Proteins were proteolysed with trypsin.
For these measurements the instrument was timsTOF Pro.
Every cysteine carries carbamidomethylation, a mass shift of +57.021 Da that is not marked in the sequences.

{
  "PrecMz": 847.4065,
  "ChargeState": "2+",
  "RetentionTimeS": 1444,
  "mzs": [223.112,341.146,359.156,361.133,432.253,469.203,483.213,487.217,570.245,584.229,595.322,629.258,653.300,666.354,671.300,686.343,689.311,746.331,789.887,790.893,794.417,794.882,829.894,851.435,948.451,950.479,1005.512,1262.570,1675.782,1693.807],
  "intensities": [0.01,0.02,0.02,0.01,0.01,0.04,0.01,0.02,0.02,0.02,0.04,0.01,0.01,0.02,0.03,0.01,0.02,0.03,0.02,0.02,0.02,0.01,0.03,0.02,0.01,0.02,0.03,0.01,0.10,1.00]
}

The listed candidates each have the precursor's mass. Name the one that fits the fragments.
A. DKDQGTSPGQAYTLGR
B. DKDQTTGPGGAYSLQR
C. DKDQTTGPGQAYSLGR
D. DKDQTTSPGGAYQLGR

Candidate C. Matched b and y ions: 3 for A, 9 for B, 12 for C and 5 for D.

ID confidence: 99%
Assigned peaks: 1693.807 -> parent, 469.203 -> b4-H2O, 595.322 -> y5, 671.300 -> b6-H2O, 1005.512 -> y10, 746.331 -> b7, 570.245 -> b5-H2O, 851.435 -> y8, 794.417 -> y7, 666.354 -> y6, 689.311 -> b6, 789.887 -> y15++, 487.217 -> b4, 359.156 -> b3, 341.146 -> b3-H2O, 432.253 -> y4, 1262.570 -> b12